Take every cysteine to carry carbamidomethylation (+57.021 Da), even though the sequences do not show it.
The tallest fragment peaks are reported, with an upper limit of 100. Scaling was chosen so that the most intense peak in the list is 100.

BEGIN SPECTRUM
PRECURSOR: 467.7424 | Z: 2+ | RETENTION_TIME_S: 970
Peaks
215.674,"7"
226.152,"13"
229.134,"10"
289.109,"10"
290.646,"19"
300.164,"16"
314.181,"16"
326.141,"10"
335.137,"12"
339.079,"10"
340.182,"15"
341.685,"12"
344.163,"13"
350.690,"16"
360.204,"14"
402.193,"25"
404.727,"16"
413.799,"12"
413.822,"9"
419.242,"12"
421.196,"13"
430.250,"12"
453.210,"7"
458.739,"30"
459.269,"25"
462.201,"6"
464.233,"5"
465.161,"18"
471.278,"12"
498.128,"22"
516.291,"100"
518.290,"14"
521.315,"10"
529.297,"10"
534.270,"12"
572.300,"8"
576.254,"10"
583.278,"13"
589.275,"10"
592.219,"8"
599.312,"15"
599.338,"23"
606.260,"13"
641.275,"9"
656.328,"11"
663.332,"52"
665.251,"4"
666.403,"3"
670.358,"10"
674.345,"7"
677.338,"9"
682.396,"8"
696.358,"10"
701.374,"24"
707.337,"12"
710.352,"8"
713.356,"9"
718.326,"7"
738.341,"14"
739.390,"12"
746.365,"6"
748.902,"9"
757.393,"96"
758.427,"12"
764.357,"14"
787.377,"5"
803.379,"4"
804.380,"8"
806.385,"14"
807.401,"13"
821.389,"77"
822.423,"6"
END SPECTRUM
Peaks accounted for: 360.204 (y3+ +NAR), 459.269 (y4+ +V), 516.291 (y5+ +G), 663.332 (y6+ +M[+15.9949]), 764.357 (y7+ +T), 821.389 (y8+ +G), 746.365 (y7-H2O+), 757.393 (y8-CH4SO+), 803.379 (y8-H2O+), 804.380 (y8-NH3+), 402.193 (y8-H2O++), 458.739 (precursor-H2O++)
Possible sequences:
1. IGTM[+15.9949]GVNAR | 99%
Calculated mass: 933.4702 Da
Bond coverage: 6 of 8
Protein match: Serine-pyruvate aminotransferase (CCNA_02687, A0A0H3CB84)
Taxon: Caulobacter vibrioides
Neutral mass: 933.470 Da
Order not fixed by the main ion series: N7-R9

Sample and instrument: The sample derives from Caulobacter vibrioides NA1000. The sample: strain: NA1000; material: whole cells. The digestion used trypsin. The mass spectrometer was timsTOF Pro.